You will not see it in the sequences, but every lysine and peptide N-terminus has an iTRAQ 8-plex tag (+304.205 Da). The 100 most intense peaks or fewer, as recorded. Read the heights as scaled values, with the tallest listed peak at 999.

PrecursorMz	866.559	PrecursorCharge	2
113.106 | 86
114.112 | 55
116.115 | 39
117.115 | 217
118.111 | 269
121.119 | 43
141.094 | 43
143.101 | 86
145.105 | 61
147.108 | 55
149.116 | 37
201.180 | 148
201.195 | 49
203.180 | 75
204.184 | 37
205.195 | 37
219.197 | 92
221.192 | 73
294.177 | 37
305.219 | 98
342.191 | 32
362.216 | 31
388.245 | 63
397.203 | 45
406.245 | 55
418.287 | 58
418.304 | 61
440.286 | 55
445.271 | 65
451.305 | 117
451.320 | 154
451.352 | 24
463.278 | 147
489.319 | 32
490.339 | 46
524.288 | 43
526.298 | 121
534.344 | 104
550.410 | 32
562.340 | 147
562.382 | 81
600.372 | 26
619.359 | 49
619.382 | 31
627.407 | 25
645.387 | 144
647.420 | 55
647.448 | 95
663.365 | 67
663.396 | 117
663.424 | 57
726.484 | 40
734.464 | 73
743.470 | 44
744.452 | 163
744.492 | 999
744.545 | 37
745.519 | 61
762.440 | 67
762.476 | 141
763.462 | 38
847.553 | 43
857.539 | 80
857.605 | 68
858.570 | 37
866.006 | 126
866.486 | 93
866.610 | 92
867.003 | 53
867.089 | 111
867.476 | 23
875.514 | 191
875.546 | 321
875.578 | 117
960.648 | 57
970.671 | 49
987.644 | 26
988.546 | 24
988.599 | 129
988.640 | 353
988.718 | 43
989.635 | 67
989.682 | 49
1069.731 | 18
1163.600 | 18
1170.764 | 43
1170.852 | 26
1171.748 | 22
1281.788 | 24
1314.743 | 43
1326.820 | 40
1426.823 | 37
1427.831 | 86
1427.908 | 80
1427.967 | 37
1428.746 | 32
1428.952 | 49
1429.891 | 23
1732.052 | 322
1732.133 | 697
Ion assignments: y1 +K (451.320); y3 +PV (647.448); y4 +P (744.492); y5 +L (857.605); y6 +L (970.671); y7 +V (1069.731); y8 +T (1170.764); y10 +GV (1326.820); b1 +T (406.245); b2 +G (463.278); b3 +V (562.340); b4 +T (663.396); b5 +V (762.476); b6 +L (875.546); b7 +L (988.640); b10 +PPV (1281.788); y4-H2O (726.484); b2-H2O (445.271); b4-H2O (645.387); b5-H2O (744.452); a3 (534.344); a5 (734.464); a6 (847.553); a7 (960.648); prec-H2O²⁺ (857.539); prec (1732.133); internal PPV (294.177); reporter (113.106); reporter (114.112); reporter (116.115); reporter (117.115); reporter (118.111); reporter (121.119); b7 iso1 (989.635); y8 iso1 (1171.748)
Assignment: TGVTVLLPPVK [secure, 99%]
Formula: C67[13C]14H142N18[15N]2O20 | Calculated mass: 1731.1120 Da | Bond coverage: 9 of 10 | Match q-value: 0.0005 | Protein match: Aminopeptidase (TEU_05020, A0A097QTE6) | Protein's organism: Thermococcus eurythermalis | Measured neutral mass: 1731.103 Da | Order not shown by the fragments: P9-V10

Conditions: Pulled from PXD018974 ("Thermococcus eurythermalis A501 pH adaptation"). Source species: Thermococcus eurythermalis. Cells lysed in urea/thiourea/CHAPS buffer, reduced, alkylated and acetone-precipitated; trypsin digest; 8-plex iTRAQ labelling; SCX fractionation into 20 fractions; nano-LC C18 reversed-phase, TripleTOF 5600, IDA positive mode. The sample: strain: A501; material: cells; medium: Thermococcales rich medium; time: mid-exponential phase; mixed conditions: pH 4, pH 7 (control), pH 9; genome: CP008887-CP008888. Protein cleavage by trypsin. Measurements were performed with TripleTOF 5600 as the instrument.